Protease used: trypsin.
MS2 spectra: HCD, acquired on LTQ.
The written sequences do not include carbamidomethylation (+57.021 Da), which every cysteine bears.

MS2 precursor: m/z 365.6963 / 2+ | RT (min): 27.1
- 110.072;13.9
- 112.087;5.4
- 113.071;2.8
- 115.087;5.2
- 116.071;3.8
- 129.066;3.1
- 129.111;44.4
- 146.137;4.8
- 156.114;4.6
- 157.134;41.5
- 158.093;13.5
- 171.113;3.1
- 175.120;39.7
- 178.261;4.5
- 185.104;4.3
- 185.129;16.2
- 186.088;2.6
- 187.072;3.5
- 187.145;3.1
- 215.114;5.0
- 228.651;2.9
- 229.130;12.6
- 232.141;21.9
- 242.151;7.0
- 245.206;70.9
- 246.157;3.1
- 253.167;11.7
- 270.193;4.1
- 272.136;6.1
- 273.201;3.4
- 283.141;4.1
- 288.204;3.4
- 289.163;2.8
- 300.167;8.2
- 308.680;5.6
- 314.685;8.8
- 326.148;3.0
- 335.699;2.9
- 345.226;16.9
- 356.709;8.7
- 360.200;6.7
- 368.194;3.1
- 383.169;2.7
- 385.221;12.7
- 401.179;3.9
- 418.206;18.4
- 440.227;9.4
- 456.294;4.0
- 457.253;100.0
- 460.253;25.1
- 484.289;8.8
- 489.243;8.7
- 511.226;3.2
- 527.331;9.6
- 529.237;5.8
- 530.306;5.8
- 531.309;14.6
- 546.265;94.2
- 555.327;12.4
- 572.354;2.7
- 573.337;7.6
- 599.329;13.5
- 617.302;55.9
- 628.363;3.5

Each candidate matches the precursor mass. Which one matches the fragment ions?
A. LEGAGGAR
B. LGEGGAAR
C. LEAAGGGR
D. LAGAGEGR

The answer is D. Counting the matched b and y ions gives 4 for A, 4 for B, 4 for C and 8 for D.

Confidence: secure, 99%
Peaks accounted for:
- imm(R-17), 112.087
- a2, 157.134
- y1-17, 158.093
- y1, 175.120
- b2, 185.129
- internal GAG, 186.088
- y2-17, 215.114
- y2, 232.141
- b3, 242.151
- y4-17, 401.179
- y4, 418.206
- y5, 489.243
- y6-17, 529.237
- y6, 546.265
- y7, 617.302